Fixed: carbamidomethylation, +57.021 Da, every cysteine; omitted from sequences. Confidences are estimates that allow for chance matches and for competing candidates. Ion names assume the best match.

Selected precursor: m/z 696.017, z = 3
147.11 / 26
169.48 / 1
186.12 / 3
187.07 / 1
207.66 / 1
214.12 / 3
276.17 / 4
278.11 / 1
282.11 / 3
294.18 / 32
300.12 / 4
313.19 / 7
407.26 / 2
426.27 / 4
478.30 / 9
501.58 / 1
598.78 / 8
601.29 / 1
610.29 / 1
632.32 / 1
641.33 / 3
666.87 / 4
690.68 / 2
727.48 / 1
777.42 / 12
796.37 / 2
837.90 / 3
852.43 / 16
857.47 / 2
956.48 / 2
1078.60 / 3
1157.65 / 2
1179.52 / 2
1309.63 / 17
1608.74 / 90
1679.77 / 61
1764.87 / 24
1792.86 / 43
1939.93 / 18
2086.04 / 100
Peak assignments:
147.11: y1
187.07: internal DA
276.17: y2-H2O
278.11: internal YN
282.11: internal PSD-H2O
294.18: y2
300.12: internal PSD
407.26: y3
478.30: y4
598.78: b9++
777.42: y7
796.37: b13-NH3++
1179.52: b9-NH3
1309.63: b10
1608.74: b13
1679.77: b14
1764.87: a15
1792.86: b15
1939.93: b16
2086.04: prec
Suggested sequence: RQREEYGYNLPSDALFK
Conf.: 90%
Modifications: none; Matched intensity: 88%; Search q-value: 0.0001; Protein's organism: Nitrososphaera viennensis; Order not fixed by the main ion series: R1-N9, P11-D13

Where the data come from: Source species: Nitrososphaera viennensis EN76. Recorded for this sample: strain: EN76; material: cells; treatment: copper limitation (TETA chelator); time: 13 days; extract: TRIzol protein extract. The sample was digested using trypsin. Instrument used: Q Exactive Plus. Charge deconvolution was applied to those fragments whose charge was readable.